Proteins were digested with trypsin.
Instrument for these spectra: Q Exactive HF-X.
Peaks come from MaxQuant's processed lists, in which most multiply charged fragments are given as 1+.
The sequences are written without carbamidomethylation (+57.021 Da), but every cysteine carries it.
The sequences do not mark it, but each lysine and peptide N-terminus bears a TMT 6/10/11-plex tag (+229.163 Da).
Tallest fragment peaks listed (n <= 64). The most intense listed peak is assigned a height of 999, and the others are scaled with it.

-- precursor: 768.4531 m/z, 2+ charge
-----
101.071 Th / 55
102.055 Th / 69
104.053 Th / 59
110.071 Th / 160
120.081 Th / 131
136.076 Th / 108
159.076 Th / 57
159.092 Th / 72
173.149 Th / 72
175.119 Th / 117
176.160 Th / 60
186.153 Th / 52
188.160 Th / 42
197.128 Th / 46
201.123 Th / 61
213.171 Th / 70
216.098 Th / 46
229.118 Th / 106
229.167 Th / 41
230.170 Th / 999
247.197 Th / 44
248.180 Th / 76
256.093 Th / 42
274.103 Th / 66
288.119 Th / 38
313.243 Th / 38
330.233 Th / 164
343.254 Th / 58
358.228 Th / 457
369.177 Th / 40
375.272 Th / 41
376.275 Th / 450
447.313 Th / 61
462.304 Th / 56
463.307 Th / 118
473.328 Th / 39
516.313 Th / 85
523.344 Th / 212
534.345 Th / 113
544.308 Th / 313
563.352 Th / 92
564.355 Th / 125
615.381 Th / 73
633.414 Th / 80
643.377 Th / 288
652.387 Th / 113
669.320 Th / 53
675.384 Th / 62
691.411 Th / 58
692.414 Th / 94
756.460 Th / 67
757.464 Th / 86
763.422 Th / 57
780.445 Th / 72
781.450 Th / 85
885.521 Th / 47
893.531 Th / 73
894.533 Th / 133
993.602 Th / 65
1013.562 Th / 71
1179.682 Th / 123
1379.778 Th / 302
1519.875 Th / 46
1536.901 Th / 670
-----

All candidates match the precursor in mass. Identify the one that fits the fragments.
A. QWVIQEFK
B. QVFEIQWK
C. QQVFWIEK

A: QWVIQEFK. Matched b and y ions per candidate: 10 for A, 2 for B and 2 for C.

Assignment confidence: near certain
Fragment matches:
- intact tag, 230.170
- b1, 358.228
- y1, 376.275
- b2, 544.308
- b3, 643.377
- y2, 523.344
- a1, 330.233
- imm F, 120.081
- y3, 652.387
- a2, 516.313
- a3, 615.381
- y5, 893.531
- imm W, 159.092
- y4, 780.445
- b6, 1013.562
- imm E, 102.055
- b4, 756.460
- y4-NH3, 763.422
- imm Q, 101.071